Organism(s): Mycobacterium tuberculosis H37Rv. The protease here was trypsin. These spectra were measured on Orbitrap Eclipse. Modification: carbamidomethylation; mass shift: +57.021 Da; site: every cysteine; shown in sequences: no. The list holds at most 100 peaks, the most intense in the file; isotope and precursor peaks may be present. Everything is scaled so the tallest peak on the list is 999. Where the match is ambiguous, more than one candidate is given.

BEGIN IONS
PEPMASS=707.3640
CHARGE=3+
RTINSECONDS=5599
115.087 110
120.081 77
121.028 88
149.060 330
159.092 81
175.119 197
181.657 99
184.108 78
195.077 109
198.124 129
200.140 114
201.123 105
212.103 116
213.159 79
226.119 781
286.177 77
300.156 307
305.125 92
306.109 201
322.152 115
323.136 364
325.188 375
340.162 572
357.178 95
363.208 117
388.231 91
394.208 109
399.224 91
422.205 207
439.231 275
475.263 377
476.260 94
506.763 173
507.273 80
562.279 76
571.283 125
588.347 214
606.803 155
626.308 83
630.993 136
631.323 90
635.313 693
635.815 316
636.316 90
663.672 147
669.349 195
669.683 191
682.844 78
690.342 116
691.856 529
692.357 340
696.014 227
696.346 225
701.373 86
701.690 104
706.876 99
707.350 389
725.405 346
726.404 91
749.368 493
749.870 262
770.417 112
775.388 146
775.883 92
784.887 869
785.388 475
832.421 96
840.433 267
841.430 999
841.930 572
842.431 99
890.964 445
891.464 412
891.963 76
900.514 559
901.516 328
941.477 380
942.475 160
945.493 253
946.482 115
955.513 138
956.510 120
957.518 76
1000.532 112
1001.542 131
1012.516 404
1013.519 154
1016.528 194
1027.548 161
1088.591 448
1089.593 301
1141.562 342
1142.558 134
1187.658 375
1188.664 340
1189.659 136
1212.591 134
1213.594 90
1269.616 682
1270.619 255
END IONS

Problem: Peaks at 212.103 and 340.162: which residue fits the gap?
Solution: With a residue mass of 128.059, glutamine (Q) matches the gap of 128.059.

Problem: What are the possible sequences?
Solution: NPQVLADIGAEATDHLSAAAR
Assignment confidence: very strong, 99%

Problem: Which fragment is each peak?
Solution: 175.119 is y1, 184.108 is a2, 195.077 is b2-NH3, 198.124 is int PQ-CO, 201.123 is int LS, 212.103 is b2, 213.159 is int VL, 226.119 is int PQ, 300.156 is int LAD, 322.152 is b3-H2O, 323.136 is b3-NH3, 325.188 is int PQV, 340.162 is b3, 357.178 is int ADIG, 363.208 is y7^2, 388.231 is y4, 399.224 is int VLAD, 422.205 is b4-NH3, 439.231 is b4, 475.263 is y5, 506.763 is y10^2, 562.279 is y11-H2O^2, 571.283 is y11^2, 588.347 is y6, 606.803 is y12^2, 626.308 is y13-H2O^2, 635.313 is y13^2, 635.815 is y13^2 M+1, 636.316 is y13^2 M+2, 669.349 is y20^3, 669.683 is y20^3 M+1, 682.844 is y14-H2O^2, 691.856 is y14^2, 692.357 is y14^2 M+1, 701.690 is precursor-NH3^3, 725.405 is y7, 726.404 is y7 M+1, 749.368 is y15^2, 749.870 is y15^2 M+1, 784.887 is y16^2, 785.388 is y16^2 M+1, 832.421 is y17-H2O^2, 840.433 is y8, 841.430 is y17^2, 841.930 is y17^2 M+1, 842.431 is y17^2 M+2, 890.964 is y18^2, 891.464 is y18^2 M+1, 891.963 is y18^2 M+2, 941.477 is y9, 942.475 is y9 M+1, 946.482 is y19-NH3^2, 1012.516 is y10, 1013.519 is y10 M+1, 1141.562 is y11, 1142.558 is y11 M+1, 1212.591 is y12, 1213.594 is y12 M+1, 1269.616 is y13, 1270.619 is y13 M+1